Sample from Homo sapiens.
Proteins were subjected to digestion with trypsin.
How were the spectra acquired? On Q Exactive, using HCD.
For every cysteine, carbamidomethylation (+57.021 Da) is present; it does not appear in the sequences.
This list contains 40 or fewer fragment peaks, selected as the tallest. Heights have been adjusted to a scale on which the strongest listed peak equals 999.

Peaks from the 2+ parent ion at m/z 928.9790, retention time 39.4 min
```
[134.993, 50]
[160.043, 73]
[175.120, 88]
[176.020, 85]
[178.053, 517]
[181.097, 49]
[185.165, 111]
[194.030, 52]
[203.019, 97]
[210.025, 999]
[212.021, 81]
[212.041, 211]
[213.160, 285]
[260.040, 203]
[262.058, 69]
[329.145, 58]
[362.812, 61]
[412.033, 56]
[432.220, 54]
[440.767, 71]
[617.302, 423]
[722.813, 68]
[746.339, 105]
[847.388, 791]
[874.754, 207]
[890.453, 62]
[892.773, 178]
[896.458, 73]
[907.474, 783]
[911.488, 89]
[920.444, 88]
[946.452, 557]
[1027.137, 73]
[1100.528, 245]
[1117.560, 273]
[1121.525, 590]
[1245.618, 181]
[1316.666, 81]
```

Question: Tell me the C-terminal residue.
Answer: R, that is, arginine.

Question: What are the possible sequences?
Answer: {"VLVNDAQK[+43.0058]VTEGQQER": "90%"}

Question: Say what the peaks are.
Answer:
175.120: y1
432.220: y3
617.302: y5
746.339: y6
847.388: y7
946.452: y8
1117.560: y9
1245.618: y10
1316.666: y11
213.160: b2
911.488: b8
1100.528: y9-NH3
185.165: a2
329.145: internal VND

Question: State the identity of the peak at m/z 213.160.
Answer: m/z 213.160 is identified as b2, representing the first 2 residues (VL), charge 1+.

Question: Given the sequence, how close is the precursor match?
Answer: Using the theoretical m/z of 928.9767, one obtains an error of +2.5 ppm.

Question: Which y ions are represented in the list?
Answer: y1, y3, y5, y6, y7, y8, y9, y10 and y11.

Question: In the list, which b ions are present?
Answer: b2 and b8.